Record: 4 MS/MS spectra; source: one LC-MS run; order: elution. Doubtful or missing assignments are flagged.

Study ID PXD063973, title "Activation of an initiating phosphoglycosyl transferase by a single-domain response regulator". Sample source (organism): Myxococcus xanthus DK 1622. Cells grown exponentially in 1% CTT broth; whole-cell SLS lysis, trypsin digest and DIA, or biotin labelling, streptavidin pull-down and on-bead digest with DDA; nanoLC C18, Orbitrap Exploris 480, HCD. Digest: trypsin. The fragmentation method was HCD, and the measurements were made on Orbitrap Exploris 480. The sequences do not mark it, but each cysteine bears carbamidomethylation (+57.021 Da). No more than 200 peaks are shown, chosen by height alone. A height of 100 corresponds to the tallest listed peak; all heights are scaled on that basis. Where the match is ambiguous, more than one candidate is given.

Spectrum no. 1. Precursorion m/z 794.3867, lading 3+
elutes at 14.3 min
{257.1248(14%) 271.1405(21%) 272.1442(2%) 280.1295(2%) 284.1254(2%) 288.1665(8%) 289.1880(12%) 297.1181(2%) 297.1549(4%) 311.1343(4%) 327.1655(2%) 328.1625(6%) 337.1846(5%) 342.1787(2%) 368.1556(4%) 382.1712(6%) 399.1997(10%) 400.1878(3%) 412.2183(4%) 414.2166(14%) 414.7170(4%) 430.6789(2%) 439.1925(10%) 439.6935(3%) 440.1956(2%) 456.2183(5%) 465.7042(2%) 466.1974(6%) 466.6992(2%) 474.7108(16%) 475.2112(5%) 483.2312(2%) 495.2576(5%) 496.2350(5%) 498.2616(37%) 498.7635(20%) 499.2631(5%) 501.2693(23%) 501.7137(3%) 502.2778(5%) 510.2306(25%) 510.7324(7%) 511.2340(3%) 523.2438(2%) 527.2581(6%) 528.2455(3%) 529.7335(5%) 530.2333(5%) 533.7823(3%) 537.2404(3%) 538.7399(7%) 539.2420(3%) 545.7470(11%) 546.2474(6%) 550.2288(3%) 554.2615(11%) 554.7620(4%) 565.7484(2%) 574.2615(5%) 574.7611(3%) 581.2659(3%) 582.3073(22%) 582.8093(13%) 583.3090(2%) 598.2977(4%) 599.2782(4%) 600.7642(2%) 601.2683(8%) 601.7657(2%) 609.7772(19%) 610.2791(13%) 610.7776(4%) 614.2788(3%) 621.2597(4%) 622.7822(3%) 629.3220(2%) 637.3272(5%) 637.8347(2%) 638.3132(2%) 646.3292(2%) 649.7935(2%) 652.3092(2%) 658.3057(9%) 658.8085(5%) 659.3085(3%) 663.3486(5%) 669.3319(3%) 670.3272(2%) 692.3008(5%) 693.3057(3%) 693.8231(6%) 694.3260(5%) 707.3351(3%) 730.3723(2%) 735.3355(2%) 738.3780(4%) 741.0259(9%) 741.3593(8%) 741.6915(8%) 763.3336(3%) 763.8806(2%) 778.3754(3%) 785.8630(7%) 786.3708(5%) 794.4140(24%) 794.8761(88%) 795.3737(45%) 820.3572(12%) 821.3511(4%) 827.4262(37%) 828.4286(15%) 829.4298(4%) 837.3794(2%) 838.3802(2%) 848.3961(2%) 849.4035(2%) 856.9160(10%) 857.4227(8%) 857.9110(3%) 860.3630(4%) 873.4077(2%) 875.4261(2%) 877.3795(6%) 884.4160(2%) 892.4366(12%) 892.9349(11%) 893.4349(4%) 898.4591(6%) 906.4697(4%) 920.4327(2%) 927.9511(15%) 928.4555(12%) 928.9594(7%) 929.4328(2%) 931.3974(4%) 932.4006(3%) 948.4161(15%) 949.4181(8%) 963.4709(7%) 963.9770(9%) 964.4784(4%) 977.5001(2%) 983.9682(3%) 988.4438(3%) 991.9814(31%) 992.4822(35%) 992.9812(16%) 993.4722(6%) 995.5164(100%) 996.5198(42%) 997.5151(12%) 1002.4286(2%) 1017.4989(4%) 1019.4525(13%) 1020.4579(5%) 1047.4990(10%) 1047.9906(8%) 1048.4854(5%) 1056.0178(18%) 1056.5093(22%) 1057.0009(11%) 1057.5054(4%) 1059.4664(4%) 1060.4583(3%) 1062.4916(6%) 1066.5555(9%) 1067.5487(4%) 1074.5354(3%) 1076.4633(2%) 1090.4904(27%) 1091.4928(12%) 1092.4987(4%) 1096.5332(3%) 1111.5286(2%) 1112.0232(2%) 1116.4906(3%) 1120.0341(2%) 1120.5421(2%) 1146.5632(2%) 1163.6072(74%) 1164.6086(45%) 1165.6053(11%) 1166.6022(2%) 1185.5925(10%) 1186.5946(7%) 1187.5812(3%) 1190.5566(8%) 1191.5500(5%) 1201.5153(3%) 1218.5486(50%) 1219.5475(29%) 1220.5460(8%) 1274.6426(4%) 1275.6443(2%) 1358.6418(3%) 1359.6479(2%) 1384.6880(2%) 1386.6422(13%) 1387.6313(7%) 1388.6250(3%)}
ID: AAQQGAAAGEAAAQPAPAPTQPDAKA and a sodium ion in place of a proton (+21.982 Da), position not fixed by the fragments - probable
Ion assignments: 289.19 y(3), 501.27 y(5), 629.32 y(6), 730.37 y(7), 827.43 y(8), 414.22 y(8)(2+), 898.46 y(9), 995.52 y(10), 498.26 y(10)(2+), 1066.56 y(11), 533.78 y(11)(2+), 1163.61 y(12), 582.31 y(12)(2+), 856.92 y(18)(2+), 892.44 y(19)(2+), 927.95 y(20)(2+), 963.47 y(21)(2+), 991.98 y(22)(2+), 1056.02 y(23)(2+), 1120.03 y(24)(2+), 271.14 b(3), 399.20 b(4), 456.22 b(5), 527.26 b(6), 598.30 b(7), 669.33 b(8), 877.38 b(10), 948.42 b(11), 1019.45 b(12), 1090.49 b(13), 1218.55 b(14), 1386.64 b(16), 1146.56 b(25)(2+), 977.50 y(10)-H2O, 1274.64 y(13)-NH3, 637.33 y(13)-H2O(2+), 848.40 y(18)-NH3(2+), 1047.50 y(23)-NH3(2+), 1111.53 y(24)-NH3(2+), 382.17 b(4)-NH3, 439.19 b(5)-NH3, 510.23 b(6)-NH3, 581.27 b(7)-NH3, 652.31 b(8)-NH3, 931.40 b(11)-NH3, 1002.43 b(12)-NH3, 1201.52 b(14)-NH3, 499.26 a(6), 1062.49 a(13), 1190.56 a(14), 1358.64 a(16), 257.12 internal QQ, 284.13 internal PDA, 297.15 internal AQP, 327.17 internal PTQ, 328.16 internal AQQ, 337.18 internal PAPA, 342.18 internal AAAQ, 412.22 internal PDAK, 495.26 internal PAPTQ, 272.14 b(3)+i, 414.72 y(8)(2+)+i, 440.20 b(5)-NH3+i, 498.76 y(10)(2+)+i, 511.23 b(6)-NH3+i, 582.81 y(12)(2+)+i, 583.31 y(12)(2+)+2i, 637.83 y(13)-H2O(2+)+i, 828.43 y(8)+i, 829.43 y(8)+2i, 857.42 y(18)(2+)+i, 892.93 y(19)(2+)+i, 893.43 y(19)(2+)+2i, 928.46 y(20)(2+)+i, 928.96 y(20)(2+)+2i, 932.40 b(11)-NH3+i, 949.42 b(11)+i, 963.98 y(21)(2+)+i, 964.48 y(21)(2+)+2i, 992.48 y(22)(2+)+i, 992.98 y(22)(2+)+2i, 996.52 y(10)+i, 997.52 y(10)+2i, 1020.46 b(12)+i, 1091.49 b(13)+i, 1092.50 b(13)+2i, 1112.02 y(24)-NH3(2+)+i, 1120.54 y(24)(2+)+i, 1164.61 y(12)+i, 1165.61 y(12)+2i, 1166.60 y(12)+3i, 1191.55 a(14)+i, 1219.55 b(14)+i, 1220.55 b(14)+2i, 1275.64 y(13)-NH3+i, 1359.65 a(16)+i

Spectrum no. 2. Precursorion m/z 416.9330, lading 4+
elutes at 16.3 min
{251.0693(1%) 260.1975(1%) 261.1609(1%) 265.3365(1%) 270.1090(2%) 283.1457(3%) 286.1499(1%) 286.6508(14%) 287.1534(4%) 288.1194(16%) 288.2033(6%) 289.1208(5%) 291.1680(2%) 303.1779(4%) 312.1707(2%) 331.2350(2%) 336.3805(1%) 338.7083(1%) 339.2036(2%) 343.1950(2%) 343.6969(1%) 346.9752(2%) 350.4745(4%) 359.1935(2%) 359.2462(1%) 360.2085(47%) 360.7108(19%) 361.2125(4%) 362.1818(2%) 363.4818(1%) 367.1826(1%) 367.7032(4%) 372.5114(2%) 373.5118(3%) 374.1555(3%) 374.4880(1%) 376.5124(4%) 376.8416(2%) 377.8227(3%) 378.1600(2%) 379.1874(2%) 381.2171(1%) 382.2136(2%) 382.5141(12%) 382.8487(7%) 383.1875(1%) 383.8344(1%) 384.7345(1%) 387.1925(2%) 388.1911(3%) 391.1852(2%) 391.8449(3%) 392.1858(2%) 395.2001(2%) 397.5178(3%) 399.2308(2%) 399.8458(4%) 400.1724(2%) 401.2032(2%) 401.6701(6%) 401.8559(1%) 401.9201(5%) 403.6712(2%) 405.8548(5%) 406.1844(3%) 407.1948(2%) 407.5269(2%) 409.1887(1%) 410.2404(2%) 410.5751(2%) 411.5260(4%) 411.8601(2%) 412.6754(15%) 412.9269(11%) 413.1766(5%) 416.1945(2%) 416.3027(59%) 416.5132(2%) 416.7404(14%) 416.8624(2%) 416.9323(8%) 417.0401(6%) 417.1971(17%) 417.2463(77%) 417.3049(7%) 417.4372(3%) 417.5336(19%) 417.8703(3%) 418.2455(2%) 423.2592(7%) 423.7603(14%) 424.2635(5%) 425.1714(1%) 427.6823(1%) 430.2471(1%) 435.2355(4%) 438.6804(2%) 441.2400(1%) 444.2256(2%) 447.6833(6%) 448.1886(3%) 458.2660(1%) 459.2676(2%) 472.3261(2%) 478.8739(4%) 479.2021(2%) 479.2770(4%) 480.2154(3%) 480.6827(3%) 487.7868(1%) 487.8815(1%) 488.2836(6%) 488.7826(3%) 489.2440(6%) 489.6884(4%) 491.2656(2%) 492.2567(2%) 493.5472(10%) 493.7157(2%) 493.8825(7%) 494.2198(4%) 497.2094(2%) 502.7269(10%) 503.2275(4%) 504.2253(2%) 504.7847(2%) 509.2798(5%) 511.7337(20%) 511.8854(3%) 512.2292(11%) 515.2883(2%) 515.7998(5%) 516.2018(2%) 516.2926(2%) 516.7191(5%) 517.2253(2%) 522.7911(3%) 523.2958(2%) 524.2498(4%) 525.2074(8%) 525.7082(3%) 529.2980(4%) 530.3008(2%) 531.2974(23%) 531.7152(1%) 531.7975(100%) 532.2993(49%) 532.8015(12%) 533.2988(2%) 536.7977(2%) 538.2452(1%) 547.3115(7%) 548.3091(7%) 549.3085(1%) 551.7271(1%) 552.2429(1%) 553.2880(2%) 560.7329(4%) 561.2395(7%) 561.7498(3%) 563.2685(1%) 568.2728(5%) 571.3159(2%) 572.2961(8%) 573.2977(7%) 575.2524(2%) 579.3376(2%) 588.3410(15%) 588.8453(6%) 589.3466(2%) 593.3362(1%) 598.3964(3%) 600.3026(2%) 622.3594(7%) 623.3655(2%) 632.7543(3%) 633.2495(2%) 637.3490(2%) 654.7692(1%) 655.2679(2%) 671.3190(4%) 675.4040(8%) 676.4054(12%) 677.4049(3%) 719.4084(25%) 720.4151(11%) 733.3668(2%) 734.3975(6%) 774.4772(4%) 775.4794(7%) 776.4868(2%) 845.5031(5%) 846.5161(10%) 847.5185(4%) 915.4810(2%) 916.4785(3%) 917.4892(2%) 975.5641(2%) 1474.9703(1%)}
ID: no confident match

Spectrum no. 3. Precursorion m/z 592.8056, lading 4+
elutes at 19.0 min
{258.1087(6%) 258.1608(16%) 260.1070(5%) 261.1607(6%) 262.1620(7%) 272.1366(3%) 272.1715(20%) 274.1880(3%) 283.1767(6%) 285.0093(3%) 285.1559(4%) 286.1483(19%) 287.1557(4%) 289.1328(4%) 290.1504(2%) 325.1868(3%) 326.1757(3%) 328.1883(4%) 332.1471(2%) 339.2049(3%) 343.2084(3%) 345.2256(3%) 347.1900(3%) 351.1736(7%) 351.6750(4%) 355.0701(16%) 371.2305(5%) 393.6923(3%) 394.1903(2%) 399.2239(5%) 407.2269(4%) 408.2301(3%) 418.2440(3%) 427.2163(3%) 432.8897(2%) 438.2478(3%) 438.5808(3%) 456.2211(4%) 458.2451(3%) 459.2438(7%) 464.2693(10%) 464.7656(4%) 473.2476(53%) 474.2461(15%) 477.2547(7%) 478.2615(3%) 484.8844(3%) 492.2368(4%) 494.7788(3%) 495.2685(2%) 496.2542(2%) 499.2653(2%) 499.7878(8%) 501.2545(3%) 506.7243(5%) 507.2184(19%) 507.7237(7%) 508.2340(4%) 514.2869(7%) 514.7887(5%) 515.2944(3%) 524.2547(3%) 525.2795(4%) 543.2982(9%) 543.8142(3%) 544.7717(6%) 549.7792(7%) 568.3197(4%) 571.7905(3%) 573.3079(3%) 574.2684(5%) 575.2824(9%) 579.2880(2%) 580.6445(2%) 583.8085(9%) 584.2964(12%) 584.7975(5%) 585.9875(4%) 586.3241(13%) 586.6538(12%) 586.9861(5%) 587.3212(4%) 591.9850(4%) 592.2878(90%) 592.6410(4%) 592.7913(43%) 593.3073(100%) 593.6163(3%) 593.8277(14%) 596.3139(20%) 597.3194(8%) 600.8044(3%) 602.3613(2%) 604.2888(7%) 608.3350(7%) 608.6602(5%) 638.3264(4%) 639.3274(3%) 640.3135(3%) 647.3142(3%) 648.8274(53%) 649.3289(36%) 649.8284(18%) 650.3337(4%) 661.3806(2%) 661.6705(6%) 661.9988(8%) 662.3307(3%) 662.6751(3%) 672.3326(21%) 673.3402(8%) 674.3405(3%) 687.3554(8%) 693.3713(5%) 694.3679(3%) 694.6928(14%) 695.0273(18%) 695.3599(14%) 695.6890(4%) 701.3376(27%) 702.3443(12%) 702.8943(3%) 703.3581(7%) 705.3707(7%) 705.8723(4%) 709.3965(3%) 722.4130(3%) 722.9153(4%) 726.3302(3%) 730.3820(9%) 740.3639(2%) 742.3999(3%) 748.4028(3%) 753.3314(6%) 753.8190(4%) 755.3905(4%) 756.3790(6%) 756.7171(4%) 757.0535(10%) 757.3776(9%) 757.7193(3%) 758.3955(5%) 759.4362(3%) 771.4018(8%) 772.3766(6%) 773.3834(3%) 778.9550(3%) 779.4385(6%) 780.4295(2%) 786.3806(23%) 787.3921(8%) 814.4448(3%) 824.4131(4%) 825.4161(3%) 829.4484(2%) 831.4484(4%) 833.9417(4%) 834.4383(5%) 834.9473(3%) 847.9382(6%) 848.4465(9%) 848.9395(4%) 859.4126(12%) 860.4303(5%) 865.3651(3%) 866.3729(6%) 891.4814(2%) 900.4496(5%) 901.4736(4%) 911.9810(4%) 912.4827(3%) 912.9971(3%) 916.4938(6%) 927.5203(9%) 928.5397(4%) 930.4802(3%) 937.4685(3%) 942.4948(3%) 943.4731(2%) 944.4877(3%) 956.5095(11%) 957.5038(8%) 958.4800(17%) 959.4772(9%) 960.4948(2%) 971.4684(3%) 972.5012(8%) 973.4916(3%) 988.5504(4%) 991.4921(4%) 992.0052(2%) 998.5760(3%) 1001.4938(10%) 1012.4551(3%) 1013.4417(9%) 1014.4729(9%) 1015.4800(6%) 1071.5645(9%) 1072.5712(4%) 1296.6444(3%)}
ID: VWVCKGEVLPGKGGQAPMPSNR isolated at M+1 - secure
Ion assignments: 473.25 y(4), 604.29 y(5), 701.34 y(6), 351.17 y(6)(2+), 772.38 y(7), 900.45 y(8), 1014.47 y(10), 571.79 y(11)(2+), 1296.64 y(13), 648.83 y(13)(2+), 432.89 y(13)(3+), 705.37 y(14)(2+), 847.94 y(17)(2+), 911.98 y(18)(2+), 608.34 y(18)(3+), 661.67 y(19)(3+), 694.69 y(20)(3+), 730.38 b(6), 859.41 b(7), 958.48 b(8), 1071.56 b(9), 833.94 b(16)(2+), 272.14 y(2)-NH3, 456.22 y(4)-NH3, 640.31 y(13)-NH3(2+), 258.16 a(2), 283.18 internal PGK, 399.22 internal GEVL, 525.28 internal PGKGGQ, 351.68 y(6)(2+)+i, 649.33 y(13)(2+)+i, 649.83 y(13)(2+)+2i, 650.33 y(13)(2+)+3i, 662.00 y(19)(3+)+i, 662.33 y(19)(3+)+2i, 695.03 y(20)(3+)+i, 695.36 y(20)(3+)+2i, 695.69 y(20)(3+)+3i, 702.34 y(6)+i, 705.87 y(14)(2+)+i, 773.38 y(7)+i, 834.44 b(16)(2+)+i, 834.95 b(16)(2+)+2i, 848.45 y(17)(2+)+i, 912.48 y(18)(2+)+i, 959.48 b(8)+i, 1015.48 y(10)+i, 1072.57 b(9)+i

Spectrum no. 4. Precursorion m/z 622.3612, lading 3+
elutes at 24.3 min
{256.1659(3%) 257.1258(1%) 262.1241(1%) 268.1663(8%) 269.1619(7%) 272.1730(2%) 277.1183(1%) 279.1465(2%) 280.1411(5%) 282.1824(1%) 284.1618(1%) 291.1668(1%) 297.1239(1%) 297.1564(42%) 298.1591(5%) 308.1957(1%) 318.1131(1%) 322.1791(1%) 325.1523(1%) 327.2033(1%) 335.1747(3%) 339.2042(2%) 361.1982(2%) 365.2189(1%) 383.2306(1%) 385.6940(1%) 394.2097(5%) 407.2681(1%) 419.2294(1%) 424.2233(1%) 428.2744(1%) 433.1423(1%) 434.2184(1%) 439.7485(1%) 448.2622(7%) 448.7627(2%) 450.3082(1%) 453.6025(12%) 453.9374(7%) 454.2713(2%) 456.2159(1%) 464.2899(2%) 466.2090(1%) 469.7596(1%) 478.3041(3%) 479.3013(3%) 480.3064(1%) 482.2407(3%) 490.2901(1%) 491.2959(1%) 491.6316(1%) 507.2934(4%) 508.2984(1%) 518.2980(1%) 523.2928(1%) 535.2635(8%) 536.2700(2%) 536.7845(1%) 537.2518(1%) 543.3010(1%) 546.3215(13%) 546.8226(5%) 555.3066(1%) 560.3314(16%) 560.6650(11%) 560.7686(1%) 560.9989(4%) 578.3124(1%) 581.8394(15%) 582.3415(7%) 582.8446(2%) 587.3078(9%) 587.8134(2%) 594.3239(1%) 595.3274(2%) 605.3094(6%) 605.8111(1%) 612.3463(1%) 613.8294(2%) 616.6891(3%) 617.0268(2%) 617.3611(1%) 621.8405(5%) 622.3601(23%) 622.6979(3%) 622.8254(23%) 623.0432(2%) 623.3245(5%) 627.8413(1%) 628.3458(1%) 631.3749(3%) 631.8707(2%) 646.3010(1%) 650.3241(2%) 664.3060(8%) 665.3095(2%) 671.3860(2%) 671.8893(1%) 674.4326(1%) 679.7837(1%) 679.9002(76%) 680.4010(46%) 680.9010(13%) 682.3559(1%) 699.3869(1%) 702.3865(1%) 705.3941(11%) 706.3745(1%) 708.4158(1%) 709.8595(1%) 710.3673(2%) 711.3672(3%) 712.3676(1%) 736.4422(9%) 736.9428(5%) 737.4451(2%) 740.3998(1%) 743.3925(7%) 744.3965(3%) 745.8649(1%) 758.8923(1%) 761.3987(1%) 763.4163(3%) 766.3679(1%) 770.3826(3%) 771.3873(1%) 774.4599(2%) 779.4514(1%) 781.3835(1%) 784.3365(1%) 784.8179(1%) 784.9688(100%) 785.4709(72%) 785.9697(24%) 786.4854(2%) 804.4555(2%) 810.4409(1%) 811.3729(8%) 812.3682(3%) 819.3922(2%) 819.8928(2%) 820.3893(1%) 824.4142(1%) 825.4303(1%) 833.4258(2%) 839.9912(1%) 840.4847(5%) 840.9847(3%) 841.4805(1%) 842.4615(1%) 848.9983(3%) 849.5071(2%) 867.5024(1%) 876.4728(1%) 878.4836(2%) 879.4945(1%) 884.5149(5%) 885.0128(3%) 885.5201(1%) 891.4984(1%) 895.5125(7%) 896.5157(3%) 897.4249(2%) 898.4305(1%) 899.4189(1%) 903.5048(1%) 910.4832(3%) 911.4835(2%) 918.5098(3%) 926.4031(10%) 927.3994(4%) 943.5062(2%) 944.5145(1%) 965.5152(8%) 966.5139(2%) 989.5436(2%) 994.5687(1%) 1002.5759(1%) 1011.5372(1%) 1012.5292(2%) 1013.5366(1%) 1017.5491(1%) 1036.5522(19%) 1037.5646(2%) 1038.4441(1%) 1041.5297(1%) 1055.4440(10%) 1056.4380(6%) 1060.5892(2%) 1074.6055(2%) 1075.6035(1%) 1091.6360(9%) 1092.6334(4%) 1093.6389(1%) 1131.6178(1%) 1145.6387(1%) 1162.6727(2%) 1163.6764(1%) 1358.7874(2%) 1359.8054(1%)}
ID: PAQPLPVAPVPVAAERPR - secure
Ion assignments: 272.17 y(2), 428.27 y(3), 699.39 y(6), 895.51 y(8), 448.26 y(8)(2+), 1091.64 y(10), 546.32 y(10)(2+), 1162.67 y(11), 581.84 y(11)(2+), 631.37 y(12)(2+), 1358.79 y(13), 679.90 y(13)(2+), 736.44 y(14)(2+), 784.97 y(15)(2+), 849.00 y(16)(2+), 884.51 y(17)(2+), 297.16 b(3), 394.21 b(4), 507.29 b(5), 774.46 b(8), 878.48 y(8)-NH3, 439.75 y(8)-NH3(2+), 1074.61 y(10)-NH3, 1145.64 y(11)-NH3, 671.39 y(13)-NH3(2+), 839.99 y(16)-H2O(2+), 840.48 y(16)-NH3(2+), 279.15 b(3)-H2O, 269.16 a(3), 479.30 a(5), 616.69 prec-NH3(3+), 622.36 prec(3+), 268.17 internal PVA, 308.20 internal PLP, 339.20 internal QPL, 365.22 internal PVAP, 407.27 internal PLPV, 464.29 internal PVAPV, 478.30 internal PLPVA, 298.16 b(3)+i, 448.76 y(8)(2+)+i, 480.31 a(5)+i, 508.30 b(5)+i, 546.82 y(10)(2+)+i, 582.34 y(11)(2+)+i, 582.84 y(11)(2+)+2i, 617.03 prec-NH3(3+)+i, 617.36 prec-NH3(3+)+2i, 622.70 prec(3+)+i, 631.87 y(12)(2+)+i, 671.89 y(13)-NH3(2+)+i, 680.40 y(13)(2+)+i, 680.90 y(13)(2+)+2i, 736.94 y(14)(2+)+i, 737.45 y(14)(2+)+2i, 785.47 y(15)(2+)+i, 785.97 y(15)(2+)+2i, 840.98 y(16)-NH3(2+)+i, 841.48 y(16)-NH3(2+)+2i, 849.51 y(16)(2+)+i, 879.49 y(8)-NH3+i, 885.01 y(17)(2+)+i, 885.52 y(17)(2+)+2i, 896.52 y(8)+i, 1075.60 y(10)-NH3+i, 1092.63 y(10)+i, 1093.64 y(10)+2i, 1163.68 y(11)+i